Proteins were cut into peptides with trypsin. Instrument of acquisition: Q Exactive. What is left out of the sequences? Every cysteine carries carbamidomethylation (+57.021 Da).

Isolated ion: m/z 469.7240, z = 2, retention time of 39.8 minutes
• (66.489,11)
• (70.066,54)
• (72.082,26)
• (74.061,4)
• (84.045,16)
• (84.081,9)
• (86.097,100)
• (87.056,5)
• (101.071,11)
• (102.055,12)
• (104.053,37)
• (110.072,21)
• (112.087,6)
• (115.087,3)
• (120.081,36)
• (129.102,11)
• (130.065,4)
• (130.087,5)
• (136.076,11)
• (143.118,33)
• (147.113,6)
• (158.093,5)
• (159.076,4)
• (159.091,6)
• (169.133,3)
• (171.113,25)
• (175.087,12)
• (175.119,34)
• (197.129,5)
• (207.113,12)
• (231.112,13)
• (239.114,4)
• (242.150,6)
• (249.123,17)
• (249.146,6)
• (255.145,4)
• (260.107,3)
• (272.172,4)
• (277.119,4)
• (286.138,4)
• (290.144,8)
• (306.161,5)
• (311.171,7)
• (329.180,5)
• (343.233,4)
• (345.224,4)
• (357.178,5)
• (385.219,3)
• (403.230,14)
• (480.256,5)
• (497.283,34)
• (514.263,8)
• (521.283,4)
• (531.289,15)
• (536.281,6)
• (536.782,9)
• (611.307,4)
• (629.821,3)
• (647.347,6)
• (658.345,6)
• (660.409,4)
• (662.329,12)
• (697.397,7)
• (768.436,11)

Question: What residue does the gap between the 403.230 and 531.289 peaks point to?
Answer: The peaks are 128.059 apart, matching glutamine (Q) with residue mass 128.059.

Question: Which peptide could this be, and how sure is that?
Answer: EFMQLDR
Confidence: 99%
Competing matches: none found

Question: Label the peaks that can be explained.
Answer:
86.097,imm(L/I)
104.053,imm(M)
120.081,imm(F)
175.119,y1
249.123,a2
84.045,imm(E-18)
531.289,y4
403.230,y3
662.329,y5
102.055,a1
101.071,imm(Q)
514.263,y4-17
290.144,y2
112.087,imm(R-17)
158.093,y1-17
357.178,int. QLD
277.119,b2
385.219,y3-18
Another precursor seems to contribute: GIASLPGAPR (2+, m/z 469.77): b2 171.113, b3 242.150, y2 272.172, b4 329.180, y5 497.283, y7 697.397, y8 768.436